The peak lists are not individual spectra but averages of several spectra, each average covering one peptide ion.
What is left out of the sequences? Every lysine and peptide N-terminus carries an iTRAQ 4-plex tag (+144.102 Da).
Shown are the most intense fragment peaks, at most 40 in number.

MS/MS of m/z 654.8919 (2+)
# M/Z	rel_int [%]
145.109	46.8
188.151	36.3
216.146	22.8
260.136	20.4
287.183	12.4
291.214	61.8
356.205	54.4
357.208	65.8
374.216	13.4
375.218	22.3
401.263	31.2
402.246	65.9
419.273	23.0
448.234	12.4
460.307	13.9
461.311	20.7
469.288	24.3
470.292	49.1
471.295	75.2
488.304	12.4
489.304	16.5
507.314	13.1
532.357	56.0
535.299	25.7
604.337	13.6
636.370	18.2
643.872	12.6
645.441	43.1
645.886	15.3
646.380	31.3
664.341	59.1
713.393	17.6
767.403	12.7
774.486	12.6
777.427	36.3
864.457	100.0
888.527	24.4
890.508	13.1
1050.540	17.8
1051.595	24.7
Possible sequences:
1. IYNELIQK - confident
Monoisotopic mass: 1307.7693 Da
Assignments: 291.214 = y_1; 419.273 = y_2; 532.357 = y_3; 645.441 = y_4; 774.486 = y_5; 888.527 = y_6; 1051.595 = y_7; 535.299 = b_3; 664.341 = b_4; 777.427 = b_5; 890.508 = b_6; 401.263 = y_2-H2O; 402.246 = y_2-NH3; 645.886 = precursor-H2O 2+; 646.380 = precursor-NH3 2+; 145.109 = whole tag

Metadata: The biological material was derived from Plasmodium falciparum. MS/MS fragmentation: HCD.